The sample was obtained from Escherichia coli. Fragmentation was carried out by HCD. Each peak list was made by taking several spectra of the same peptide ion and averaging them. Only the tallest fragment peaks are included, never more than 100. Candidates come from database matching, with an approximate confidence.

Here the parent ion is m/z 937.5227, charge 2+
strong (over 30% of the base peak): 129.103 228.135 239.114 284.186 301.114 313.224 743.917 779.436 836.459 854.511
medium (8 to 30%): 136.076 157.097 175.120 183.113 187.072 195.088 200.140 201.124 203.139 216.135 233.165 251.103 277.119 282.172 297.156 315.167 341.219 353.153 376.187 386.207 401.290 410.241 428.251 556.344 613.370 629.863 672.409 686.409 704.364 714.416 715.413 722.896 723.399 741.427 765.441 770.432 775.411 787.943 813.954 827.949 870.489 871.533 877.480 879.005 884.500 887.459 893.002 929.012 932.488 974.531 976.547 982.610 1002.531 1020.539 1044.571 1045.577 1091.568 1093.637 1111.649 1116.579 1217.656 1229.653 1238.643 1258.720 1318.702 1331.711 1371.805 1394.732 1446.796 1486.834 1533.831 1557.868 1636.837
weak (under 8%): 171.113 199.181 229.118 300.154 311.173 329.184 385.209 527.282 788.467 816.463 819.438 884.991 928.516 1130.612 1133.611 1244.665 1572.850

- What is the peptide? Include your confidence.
  VGALSKGQLKEFLDANLA, 99%

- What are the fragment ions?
  203.139: y2 +LA | 1020.539: y9 | 1318.702: y12 +GQL | 1446.796: y13 +K | 1533.831: y14 +S | 157.097: b2 +VG | 228.135: b3 +A | 341.219: b4 +L | 428.251: b5 +S | 556.344: b6 +K | 613.370: b7 +G | 741.427: b8 +Q | 854.511: b9 +L | 982.610: b10 +K | 1111.649: b11 +E | 1258.720: b12 +F | 629.863: b12²⁺ | 1371.805: b13 +L | 686.409: b13²⁺ | 1486.834: b14 +D | 743.917: b14²⁺ | 1557.868: b15 +A | 779.436: b15²⁺ | 836.459: b16²⁺ +N | 893.002: b17²⁺ +L | 300.154: y3-NH3 | 1002.531: y9-H2O | 1244.665: y11-NH3 | 410.241: b5-H2O | 1093.637: b11-H2O | 770.432: b15-H2O²⁺ | 827.949: b16-NH3²⁺ | 129.103: a2 | 200.140: a3 | 313.224: a4 | 928.516: p-H2O²⁺ | 929.012: p-NH3²⁺ | 183.113: int LS-H2O | 187.072: int DA | 201.124: int LS | 216.135: int SK | 229.118: int LD | 277.119: int EF | 301.114: int DAN | 329.184: int GALS | 376.187: int FLD

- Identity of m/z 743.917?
  The annotation at m/z 743.917 is b14²⁺, which stands for the first 14 residues (VGALSKGQLKEFLD), charge 2+.

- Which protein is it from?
  Thioredoxin 1 (trxA, P0AA25), residues 92 to 109.

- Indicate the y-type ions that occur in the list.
  y2, y9, y12, y13 and y14.

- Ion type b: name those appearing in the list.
  b2, b3, b4, b5, b6, b7, b8, b9, b10, b11, b12, b13, b14, b15, b16 and b17.